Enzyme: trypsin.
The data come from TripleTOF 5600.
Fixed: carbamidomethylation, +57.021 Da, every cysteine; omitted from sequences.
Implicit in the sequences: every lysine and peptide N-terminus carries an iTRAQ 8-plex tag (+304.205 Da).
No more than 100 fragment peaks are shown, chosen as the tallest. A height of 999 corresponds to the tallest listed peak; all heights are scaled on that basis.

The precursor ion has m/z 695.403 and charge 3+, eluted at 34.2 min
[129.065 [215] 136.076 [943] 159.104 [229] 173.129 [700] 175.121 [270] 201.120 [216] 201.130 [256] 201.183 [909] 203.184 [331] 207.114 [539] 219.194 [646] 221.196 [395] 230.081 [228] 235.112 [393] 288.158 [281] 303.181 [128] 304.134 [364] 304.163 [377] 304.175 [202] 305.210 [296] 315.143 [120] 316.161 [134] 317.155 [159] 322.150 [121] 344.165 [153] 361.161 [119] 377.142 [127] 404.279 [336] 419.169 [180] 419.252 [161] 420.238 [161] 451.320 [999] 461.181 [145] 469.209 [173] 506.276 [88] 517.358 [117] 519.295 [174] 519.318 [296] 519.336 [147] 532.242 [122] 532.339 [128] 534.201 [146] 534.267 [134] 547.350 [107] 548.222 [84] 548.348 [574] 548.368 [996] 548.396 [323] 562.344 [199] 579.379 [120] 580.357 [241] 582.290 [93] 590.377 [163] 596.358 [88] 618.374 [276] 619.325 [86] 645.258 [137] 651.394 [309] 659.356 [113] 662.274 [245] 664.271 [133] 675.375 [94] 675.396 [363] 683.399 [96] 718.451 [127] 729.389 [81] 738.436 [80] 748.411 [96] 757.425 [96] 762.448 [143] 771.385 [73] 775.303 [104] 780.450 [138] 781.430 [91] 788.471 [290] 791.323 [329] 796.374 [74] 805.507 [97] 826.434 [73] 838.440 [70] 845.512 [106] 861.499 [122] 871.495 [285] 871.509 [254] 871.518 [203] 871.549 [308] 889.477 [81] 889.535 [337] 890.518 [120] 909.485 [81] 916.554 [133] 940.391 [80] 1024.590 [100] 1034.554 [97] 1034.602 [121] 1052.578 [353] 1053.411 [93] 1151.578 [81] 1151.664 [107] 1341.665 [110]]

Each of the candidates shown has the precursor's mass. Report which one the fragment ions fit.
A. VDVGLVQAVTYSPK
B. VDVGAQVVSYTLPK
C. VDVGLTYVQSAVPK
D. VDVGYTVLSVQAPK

Choose C, VDVGLTYVQSAVPK. Matched b and y ions per candidate: 6 for A, 5 for B, 10 for C and 6 for D.

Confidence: confident, 99%
Assigned peaks:
* 136.076 = Imm-Y
* 305.210 = cleaved tag
* 404.279 = b1
* 451.320 = y1
* 548.368 = y2
* 590.377 = a3
* 618.374 = b3
* 675.396 = b4
* 788.471 = b5
* 805.507 = y5
* 871.518 = b6-H2O
* 889.535 = b6
* 916.554 = y6-NH3
* 1024.590 = a7
* 1034.602 = b7-H2O
* 1052.578 = b7
* 1151.664 = b8